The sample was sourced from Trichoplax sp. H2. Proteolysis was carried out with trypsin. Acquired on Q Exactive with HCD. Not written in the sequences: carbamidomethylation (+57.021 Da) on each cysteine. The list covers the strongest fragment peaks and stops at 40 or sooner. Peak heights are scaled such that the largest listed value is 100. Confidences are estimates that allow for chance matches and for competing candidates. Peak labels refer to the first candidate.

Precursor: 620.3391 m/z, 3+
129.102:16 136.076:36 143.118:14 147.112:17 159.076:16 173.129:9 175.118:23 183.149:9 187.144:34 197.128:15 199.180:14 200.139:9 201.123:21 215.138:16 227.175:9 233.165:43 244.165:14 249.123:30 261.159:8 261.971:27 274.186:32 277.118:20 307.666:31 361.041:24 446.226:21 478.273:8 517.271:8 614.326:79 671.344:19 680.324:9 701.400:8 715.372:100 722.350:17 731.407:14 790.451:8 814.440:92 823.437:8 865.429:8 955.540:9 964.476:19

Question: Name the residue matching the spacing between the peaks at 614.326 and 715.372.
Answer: The spacing of 101.046 matches threonine (T), whose residue mass is 101.048.

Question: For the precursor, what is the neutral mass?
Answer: The neutral mass is 1857.995 Da, from (m/z − 1.00728) × 3.

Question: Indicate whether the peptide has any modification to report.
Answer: No modification to report.

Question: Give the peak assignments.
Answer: 715.372 [y6], 814.440 [y7], 614.326 [y5], 233.165 [a2], 274.186 [y2], 307.666 [y5^2], 175.118 [y1], 201.123 [SL internal], 159.076 [AS internal], 731.407 [b7], 173.129 [SL-28 internal], 517.271 [y4], 261.159 [b2]

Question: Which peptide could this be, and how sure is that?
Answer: FLQSLAASNIVTPNEVR
Probability: 99%
Could also be: -

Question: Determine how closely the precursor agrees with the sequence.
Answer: Compared with the calculated m/z (620.3389), the error amounts to +0.3 ppm.